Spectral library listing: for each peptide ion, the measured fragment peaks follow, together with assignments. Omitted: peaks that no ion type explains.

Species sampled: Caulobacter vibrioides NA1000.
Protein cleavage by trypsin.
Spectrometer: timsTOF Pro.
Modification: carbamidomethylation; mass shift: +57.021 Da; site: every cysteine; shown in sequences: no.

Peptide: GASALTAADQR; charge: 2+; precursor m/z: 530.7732
269.124 / 23 [b4-H2O]
287.132 / 11 [b4]
303.174 / 13 [y2]
373.205 / 10 [int(SALT)]
489.243 / 18 [y4]
501.263 / 18 [b6]
522.263 / 31 [parent-NH3^2]
560.273 / 48 [y5]
661.324 / 100 [y6]
774.409 / 55 [y7]
914.453 / 20 [y9-H2O]
932.466 / 15 [y9]
P(correct): 99%

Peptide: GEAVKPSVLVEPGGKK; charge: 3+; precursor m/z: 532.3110
340.195 / 11 [int(PGGK)]
357.174 / 19 [b4]
389.255 / 27 [y4]
486.304 / 100 [y5]
597.329 / 14 [y6-H2O]
615.342 / 24 [y6]
669.358 / 11 [b7]
714.410 / 40 [y7]
740.430 / 8 [a8]
768.422 / 31 [b8]
827.499 / 7 [y8]
881.505 / 15 [b9]
1408.850 / 12 [y14]
P(correct): 99%

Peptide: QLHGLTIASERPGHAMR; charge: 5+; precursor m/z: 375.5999
292.138 / 23 [int(PGH)]
306.160 / 23 [y2]
334.667 / 36 [y6^2]
362.181 / 100 [b3-NH3]
377.203 / 25 [y3]
419.203 / 61 [b4-NH3]
477.233 / 24 [y8^2]
514.258 / 54 [y4]
520.757 / 51 [y9^2]
556.279 / 21 [y10^2]
571.274 / 30 [y5]
668.327 / 53 [y6]
P(correct): 99%

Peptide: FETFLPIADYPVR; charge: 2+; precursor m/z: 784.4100
249.121 / 6 [a2]
277.117 / 9 [b2]
360.155 / 10 [b3-H2O]
371.239 / 4 [y3]
378.167 / 17 [b3]
497.237 / 13 [a4]
507.228 / 9 [b4-H2O]
525.234 / 18 [b4]
534.305 / 18 [y4]
620.305 / 30 [b5-H2O]
638.326 / 8 [b5]
649.329 / 4 [y5]
720.360 / 4 [y6]
735.362 / 5 [b6]
833.456 / 7 [y7]
930.503 / 100 [y8]
1043.597 / 10 [y9]
1190.664 / 8 [y10]
P(correct): 99%

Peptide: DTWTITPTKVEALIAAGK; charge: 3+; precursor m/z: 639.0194
327.200 / 11 [int(PTK)]
346.207 / 28 [y4]
357.211 / 9 [int(KVE)]
486.201 / 16 [b4-H2O]
500.316 / 21 [y10^2]
599.280 / 11 [b5-H2O]
640.885 / 9 [y13-H2O^2]
643.412 / 11 [y7]
649.888 / 84 [y13^2]
697.433 / 16 [y14-H2O^2]
697.909 / 12 [y14-NH3^2]
747.949 / 15 [y15-H2O^2]
756.945 / 12 [y15^2]
772.456 / 16 [y8]
849.996 / 58 [y16^2]
871.515 / 26 [y9]
1197.724 / 100 [y12]
1411.858 / 44 [y14]
1512.900 / 95 [y15]
P(correct): 99%